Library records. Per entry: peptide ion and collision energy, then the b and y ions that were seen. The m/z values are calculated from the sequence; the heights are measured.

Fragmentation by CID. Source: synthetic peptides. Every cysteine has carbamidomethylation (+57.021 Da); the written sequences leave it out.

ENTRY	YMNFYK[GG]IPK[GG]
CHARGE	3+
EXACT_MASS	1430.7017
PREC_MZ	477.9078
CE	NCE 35
179.608 (0.05) y(2)^2
261.156 (0.20) y(1)
295.111 (0.02) b(2)
357.219 (0.14) y(4)^2
358.208 (1.00) y(2)
409.154 (0.02) b(3)
438.751 (0.02) y(5)^2
471.293 (0.12) y(3)
512.285 (0.02) y(6)^2
537.758 (0.22) b(7)^2
556.222 (0.08) b(4)
569.306 (0.08) y(7)^2
586.284 (0.12) b(8)^2
634.826 (0.01) y(8)^2
713.430 (0.04) y(4)
719.286 (0.19) b(5)
961.424 (0.04) b(6)
1074.508 (0.03) b(7)
//

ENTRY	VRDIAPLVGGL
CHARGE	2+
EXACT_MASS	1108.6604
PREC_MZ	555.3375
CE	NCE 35
189.123 (0.06) y(2)
246.145 (0.27) y(3)
256.177 (0.03) b(2)
326.692 (0.03) b(6)^2
345.213 (0.25) y(4)
371.204 (0.04) b(3)
383.235 (0.03) b(7)^2
432.769 (0.31) b(8)^2
458.297 (0.03) y(5)
461.279 (0.27) b(9)^2
484.288 (0.21) b(4)
489.790 (0.51) b(10)^2
505.803 (0.02) y(10)^2
626.387 (0.08) y(7)
652.378 (0.02) b(6)
765.462 (0.35) b(7)
854.498 (0.02) y(9)
864.530 (1.00) b(8)
921.552 (0.18) b(9)
978.573 (0.09) b(10)
//

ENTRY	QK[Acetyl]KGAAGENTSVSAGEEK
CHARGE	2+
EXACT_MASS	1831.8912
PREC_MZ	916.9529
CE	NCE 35
276.155 (0.07) y(2)
299.171 (0.04) b(2)
405.198 (0.05) y(3)
427.266 (0.01) b(3)
462.219 (0.26) y(4)
484.288 (0.06) b(4)
514.262 (0.08) b(10)^2
533.257 (0.21) y(5)
555.325 (0.11) b(5)
575.765 (0.02) y(11)^2
620.289 (1.00) y(6)
626.362 (0.10) b(6)
650.828 (0.02) b(13)^2
675.313 (0.01) y(14)^2
686.347 (0.02) b(14)^2
703.823 (0.02) y(15)^2
714.857 (0.03) b(15)^2
719.357 (0.22) y(7)
767.871 (0.67) y(16)^2
779.379 (0.02) b(16)^2
806.389 (0.22) y(8)
812.426 (0.11) b(8)
843.900 (0.24) b(17)^2
852.924 (0.38) y(17)^2
1021.480 (0.45) y(10)
1027.517 (0.04) b(10)
1114.549 (0.02) b(11)
1150.522 (0.07) y(11)
1207.544 (0.72) y(12)
1213.617 (0.17) b(12)
1278.581 (0.43) y(13)
1300.649 (0.02) b(13)
1349.618 (0.14) y(14)
1371.686 (0.08) b(14)
1406.639 (0.89) y(15)
1534.734 (0.27) y(16)
1557.750 (0.16) b(16)
1686.793 (0.01) b(17)
//

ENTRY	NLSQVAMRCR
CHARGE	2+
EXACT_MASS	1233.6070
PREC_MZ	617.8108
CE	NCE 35
175.119 (0.06) y(1)
228.134 (0.67) b(2)
315.166 (0.28) b(3)
335.150 (0.50) y(2)
347.168 (0.06) y(5)^2
396.702 (0.17) y(6)^2
443.225 (0.22) b(4)
460.731 (0.39) y(7)^2
491.251 (0.17) y(3)
504.247 (1.00) y(8)^2
530.755 (0.06) b(9)^2
542.293 (0.28) b(5)
560.789 (0.78) y(9)^2
693.328 (0.39) y(5)
744.371 (0.06) b(7)
792.397 (0.22) y(6)
900.472 (0.44) b(8)
920.455 (0.06) y(7)
1007.487 (0.22) y(8)
1060.503 (0.44) b(9)
//